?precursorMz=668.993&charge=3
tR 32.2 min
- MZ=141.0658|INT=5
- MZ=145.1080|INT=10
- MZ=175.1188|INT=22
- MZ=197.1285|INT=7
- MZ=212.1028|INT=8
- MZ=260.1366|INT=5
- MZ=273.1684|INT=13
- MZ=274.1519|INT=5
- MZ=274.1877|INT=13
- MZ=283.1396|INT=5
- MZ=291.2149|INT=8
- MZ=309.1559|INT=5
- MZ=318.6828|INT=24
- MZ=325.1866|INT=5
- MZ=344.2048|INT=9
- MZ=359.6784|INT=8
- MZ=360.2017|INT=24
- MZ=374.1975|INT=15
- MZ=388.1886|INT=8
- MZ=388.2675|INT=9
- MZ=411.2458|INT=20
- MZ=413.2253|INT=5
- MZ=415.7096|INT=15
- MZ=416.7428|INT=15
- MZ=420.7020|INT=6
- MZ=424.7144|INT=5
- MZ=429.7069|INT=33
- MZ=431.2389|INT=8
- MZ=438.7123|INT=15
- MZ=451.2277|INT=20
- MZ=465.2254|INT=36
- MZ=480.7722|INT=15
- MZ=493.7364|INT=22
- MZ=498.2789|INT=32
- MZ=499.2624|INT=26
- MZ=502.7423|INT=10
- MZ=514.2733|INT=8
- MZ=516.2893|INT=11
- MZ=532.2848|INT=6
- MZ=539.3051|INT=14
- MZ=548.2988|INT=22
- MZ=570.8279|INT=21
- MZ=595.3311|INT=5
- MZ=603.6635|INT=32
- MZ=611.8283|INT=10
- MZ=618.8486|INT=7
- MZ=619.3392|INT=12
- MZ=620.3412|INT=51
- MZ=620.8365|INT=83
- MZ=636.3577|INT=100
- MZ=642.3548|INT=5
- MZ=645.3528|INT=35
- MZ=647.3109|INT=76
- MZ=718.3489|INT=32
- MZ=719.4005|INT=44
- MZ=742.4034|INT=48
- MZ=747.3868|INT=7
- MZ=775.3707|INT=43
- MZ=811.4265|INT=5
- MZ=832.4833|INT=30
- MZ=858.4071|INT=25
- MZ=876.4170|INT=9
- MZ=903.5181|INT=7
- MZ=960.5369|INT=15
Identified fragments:
tag ion: 145.1080
y(1): 175.1188
b(1): 273.1684
y(2): 274.1877
y(5)(2+): 318.6828
b(2): 344.2048
y(6)-H3PO4(2+): 360.2017
y(3): 411.2458
b(3)-H2O: 413.2253
y(7)-H3PO4(2+): 416.7428
b(3): 431.2389
y(9)-H3PO4(2+): 480.7722
b(4)-H2O: 514.2733
y(10)-H3PO4(2+): 516.2893
b(4): 532.2848
y(4): 539.3051
y(12)-H3PO4(2+): 595.3311
y(5): 636.3577
b(5): 647.3109
b(6): 718.3489
y(6)-H3PO4: 719.4005
b(7): 775.3707
y(7)-H3PO4: 832.4833
b(8)-H2O: 858.4071
b(8): 876.4170
y(8)-H3PO4: 903.5181
y(9)-H3PO4: 960.5369
Peptide: [iTRAQ4plex]-QASTDAGTAGALT[Phospho]PQHVR [0.99]
Elemental formula: C77[13C]3H134N26[15N]O31P
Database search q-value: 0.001
Source protein: Transcriptional coactivator YAP1 (YAP1, P46937)
Species: Homo sapiens
Observed mass: 2003.957 Da
Order taken from the database: A9-T13

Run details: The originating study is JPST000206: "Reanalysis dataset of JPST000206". Species: Homo sapiens. Sample conditions: strain: HCT116; material: cells; extract: IMAC phosphopeptide enrichment; itraq mix: metastatic clone (116, 117) and non-metastatic parent clone (114, 115). Proteolysis: trypsin. For these measurements the instrument was LTQ Orbitrap Velos.